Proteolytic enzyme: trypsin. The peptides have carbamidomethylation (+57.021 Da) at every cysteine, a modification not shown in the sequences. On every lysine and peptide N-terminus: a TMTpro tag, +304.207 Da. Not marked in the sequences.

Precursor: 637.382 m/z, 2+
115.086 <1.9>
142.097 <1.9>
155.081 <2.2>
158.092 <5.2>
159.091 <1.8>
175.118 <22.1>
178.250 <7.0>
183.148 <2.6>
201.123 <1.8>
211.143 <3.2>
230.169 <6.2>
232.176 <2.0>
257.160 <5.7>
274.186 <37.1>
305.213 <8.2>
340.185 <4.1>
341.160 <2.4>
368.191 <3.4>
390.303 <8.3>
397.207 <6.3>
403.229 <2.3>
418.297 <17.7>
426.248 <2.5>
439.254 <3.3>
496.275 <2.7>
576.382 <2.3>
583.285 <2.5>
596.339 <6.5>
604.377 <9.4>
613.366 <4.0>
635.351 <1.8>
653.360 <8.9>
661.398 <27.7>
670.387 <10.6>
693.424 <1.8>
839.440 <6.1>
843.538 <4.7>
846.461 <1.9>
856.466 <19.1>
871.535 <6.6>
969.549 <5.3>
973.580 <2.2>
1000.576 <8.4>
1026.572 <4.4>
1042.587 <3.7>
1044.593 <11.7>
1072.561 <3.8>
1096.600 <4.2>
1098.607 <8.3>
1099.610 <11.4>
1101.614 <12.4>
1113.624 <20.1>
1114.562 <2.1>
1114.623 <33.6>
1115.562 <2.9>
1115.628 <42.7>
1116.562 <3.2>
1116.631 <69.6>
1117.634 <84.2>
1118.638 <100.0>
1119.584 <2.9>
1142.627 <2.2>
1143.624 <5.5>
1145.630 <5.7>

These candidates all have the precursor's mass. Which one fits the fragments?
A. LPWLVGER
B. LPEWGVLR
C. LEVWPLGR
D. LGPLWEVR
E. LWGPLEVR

Choice E (LWGPLEVR). Matches (b and y ions) = 3 for A, 3 for B, 3 for C, 7 for D and 11 for E.

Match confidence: near certain
Peak annotations:
175.12 y1
274.19 y2
403.23 y3
613.37 y5
670.39 y6
856.47 y7
418.30 b1
604.38 b2
661.40 b3
871.54 b5
1000.58 b6
158.09 y1-NH3
257.16 y2-NH3
596.34 y5-NH3
653.36 y6-NH3
839.44 y7-NH3
390.30 a1
576.38 a2
843.54 a5
340.19 int PLE
341.16 int WGP
397.21 int GPLE
439.25 int PLEV
159.09 Imm-W
305.21 cleaved tag